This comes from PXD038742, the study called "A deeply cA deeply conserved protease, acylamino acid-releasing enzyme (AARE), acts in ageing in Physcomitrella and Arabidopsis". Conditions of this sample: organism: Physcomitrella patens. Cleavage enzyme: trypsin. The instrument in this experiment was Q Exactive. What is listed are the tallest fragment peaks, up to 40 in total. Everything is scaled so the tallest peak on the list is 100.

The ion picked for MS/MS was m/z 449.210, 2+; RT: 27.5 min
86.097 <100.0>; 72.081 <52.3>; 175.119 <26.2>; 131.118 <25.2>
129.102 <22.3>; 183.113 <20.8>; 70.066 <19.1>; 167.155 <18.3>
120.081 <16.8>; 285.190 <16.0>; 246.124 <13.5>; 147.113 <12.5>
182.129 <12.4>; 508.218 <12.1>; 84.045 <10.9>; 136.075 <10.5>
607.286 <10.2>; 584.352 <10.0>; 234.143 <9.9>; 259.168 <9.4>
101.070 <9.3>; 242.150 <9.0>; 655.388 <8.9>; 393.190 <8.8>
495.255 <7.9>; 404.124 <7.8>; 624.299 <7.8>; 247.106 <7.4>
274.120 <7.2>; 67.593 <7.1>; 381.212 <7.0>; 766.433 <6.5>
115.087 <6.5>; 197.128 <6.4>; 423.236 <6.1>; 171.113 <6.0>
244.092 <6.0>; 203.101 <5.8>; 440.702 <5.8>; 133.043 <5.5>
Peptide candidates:
1) LC(cam)ENFSK - confident, 99%
Modified residues: carbamidomethylation on C2; Bond coverage: 5 of 6; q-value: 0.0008; Measured neutral mass: 896.405 Da
Marked peaks:
86.097 <100.0> <imm(L/I)>; 72.081 <52.3> <n/a>; 175.119 <26.2> <n/a>; 131.118 <25.2> <n/a>
129.102 <22.3> <y1-H2O>; 183.113 <20.8> <n/a>; 70.066 <19.1> <n/a>; 167.155 <18.3> <n/a>
120.081 <16.8> <imm(F)>; 285.190 <16.0> <n/a>; 246.124 <13.5> <a2>; 147.113 <12.5> <y1>
182.129 <12.4> <n/a>; 508.218 <12.1> <n/a>; 84.045 <10.9> <imm(E-H2O)>; 136.075 <10.5> <n/a>
607.286 <10.2> <n/a>; 584.352 <10.0> <n/a>; 234.143 <9.9> <y2>; 259.168 <9.4> <n/a>
101.070 <9.3> <n/a>; 242.150 <9.0> <n/a>; 655.388 <8.9> <n/a>; 393.190 <8.8> <n/a>
495.255 <7.9> <y4>; 404.124 <7.8> <C(cam)EN internal>; 624.299 <7.8> <y5>; 247.106 <7.4> <n/a>
274.120 <7.2> <b2>; 67.593 <7.1> <n/a>; 381.212 <7.0> <y3>; 766.433 <6.5> <n/a>
115.087 <6.5> <n/a>; 197.128 <6.4> <n/a>; 423.236 <6.1> <n/a>; 171.113 <6.0> <n/a>
244.092 <6.0> <n/a>; 203.101 <5.8> <n/a>; 440.702 <5.8> <parent-NH3++>; 133.043 <5.5> <imm(C(cam))>